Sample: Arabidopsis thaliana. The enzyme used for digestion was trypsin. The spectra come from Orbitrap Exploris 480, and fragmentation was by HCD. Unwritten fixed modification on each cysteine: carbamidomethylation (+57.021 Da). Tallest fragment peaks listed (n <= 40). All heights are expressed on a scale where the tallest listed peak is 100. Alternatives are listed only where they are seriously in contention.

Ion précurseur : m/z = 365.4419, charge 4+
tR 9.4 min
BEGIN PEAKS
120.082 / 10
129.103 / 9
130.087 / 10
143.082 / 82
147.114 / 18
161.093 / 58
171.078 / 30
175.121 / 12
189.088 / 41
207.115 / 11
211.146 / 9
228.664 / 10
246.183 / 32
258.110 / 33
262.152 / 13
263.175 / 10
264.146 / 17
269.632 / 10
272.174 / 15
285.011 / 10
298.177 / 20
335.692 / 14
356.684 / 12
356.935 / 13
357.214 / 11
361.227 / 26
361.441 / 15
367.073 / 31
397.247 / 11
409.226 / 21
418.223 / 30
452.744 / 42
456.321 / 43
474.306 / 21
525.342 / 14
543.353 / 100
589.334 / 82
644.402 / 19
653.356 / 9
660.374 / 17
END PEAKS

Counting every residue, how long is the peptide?
12 residues.

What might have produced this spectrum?
RFNHSFGNARPR
Posterior probability: 0.99
Not ruled out: none in contention

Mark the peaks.
F immonium 120.08 | y1 175.12 | b4-NH3++ 269.63 | y2 272.17 | y6++ 335.69 | y7++ 409.23 | b3 418.22 | y8++ 452.74 | y6-NH3 653.36

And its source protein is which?
Small ribosomal subunit protein bTHXc (RPS31, O80439), residues 67 to 78 (other genes whose proteins hold it: 2).

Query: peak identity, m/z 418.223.
That's b3 at m/z 418.223, in other words the first 3 residues (RFN), charge 1+.

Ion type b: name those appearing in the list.
b3.